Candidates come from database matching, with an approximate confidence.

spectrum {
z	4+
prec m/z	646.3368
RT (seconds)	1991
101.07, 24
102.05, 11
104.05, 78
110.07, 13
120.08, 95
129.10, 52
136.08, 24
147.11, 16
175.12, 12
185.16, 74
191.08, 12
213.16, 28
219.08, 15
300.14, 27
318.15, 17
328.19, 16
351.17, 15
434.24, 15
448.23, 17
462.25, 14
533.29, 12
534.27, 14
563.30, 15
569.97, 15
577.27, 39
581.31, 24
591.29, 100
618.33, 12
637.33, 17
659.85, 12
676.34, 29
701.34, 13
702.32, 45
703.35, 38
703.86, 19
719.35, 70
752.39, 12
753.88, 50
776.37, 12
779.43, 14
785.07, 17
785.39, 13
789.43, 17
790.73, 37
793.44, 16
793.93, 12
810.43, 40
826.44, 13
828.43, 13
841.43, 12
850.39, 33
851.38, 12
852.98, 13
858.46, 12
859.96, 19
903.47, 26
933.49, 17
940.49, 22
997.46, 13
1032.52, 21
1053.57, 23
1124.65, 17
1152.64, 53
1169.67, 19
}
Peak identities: 101.07 is immonium Q, 104.05 is immonium M, 120.08 is immonium F, 129.10 is y1-H2O, 147.11 is y1, 185.16 is a2, 213.16 is b2, 328.19 is b3, 434.24 is internal-KGTF, 534.27 is y4, 591.29 is y5, 702.32 is y6-NH3, 719.35 is y6, 752.39 is y19(3+), 790.73 is y20(3+), 793.44 is b14(2+), 828.43 is y21(3+), 850.39 is y7, 858.46 is b15-NH3(2+), 997.46 is y8, 1053.57 is b9, 1124.65 is a10, 1152.64 is b10
Peptide: VLDILRDNNVKGTFFMQGC[Propionamide]NVK
Estimated confidence: moderate
Precursor neutral mass: 2581.318 Da

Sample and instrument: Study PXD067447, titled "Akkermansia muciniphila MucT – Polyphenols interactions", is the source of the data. The sample analysed here came from Akkermansia muciniphila ATCC BAA-835. The sample: strain: MucT (ATCC BAA-835); material: cells; medium: basal medium; treatment: vehicle control; time: 12 h. Protein cleavage by trypsin. Mass spectrometer Orbitrap Exploris 480, fragmentation HCD.